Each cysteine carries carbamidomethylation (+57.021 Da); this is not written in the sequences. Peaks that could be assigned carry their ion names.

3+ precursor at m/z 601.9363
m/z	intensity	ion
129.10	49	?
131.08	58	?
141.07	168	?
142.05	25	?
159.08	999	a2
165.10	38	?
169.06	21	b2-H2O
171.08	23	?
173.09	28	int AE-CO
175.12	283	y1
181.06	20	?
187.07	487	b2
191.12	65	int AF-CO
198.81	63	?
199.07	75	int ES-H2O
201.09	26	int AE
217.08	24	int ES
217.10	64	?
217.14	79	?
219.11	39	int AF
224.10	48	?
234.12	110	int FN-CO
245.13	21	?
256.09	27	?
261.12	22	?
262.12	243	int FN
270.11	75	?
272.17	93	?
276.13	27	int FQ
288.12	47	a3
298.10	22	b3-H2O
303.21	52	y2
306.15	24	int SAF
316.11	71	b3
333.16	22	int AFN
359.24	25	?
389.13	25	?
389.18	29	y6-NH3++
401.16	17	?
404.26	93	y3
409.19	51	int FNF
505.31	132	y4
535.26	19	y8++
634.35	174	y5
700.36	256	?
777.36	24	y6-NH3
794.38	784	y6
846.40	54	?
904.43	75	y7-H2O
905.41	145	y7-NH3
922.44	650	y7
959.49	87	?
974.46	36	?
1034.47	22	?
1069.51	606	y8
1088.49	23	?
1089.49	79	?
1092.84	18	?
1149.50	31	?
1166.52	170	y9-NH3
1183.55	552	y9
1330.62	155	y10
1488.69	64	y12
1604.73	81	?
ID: DAESAFNFQCETTKR, 99%
Modified residues: only the fixed ones
Elemental formula: C75H114N22O28S
Monoisotopic mass: 1802.7894 Da
Intensity explained: 80%
Bond coverage: 12 of 14
Neutral mass: 1802.787 Da
Residues whose order the peaks leave open: D1-A2, S4-A5

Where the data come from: The sample analysed here came from Schistosoma mansoni. Sample details: material: esophageal fragment; time: adult, 45 days after mouse infection. Proteolytic enzyme: trypsin.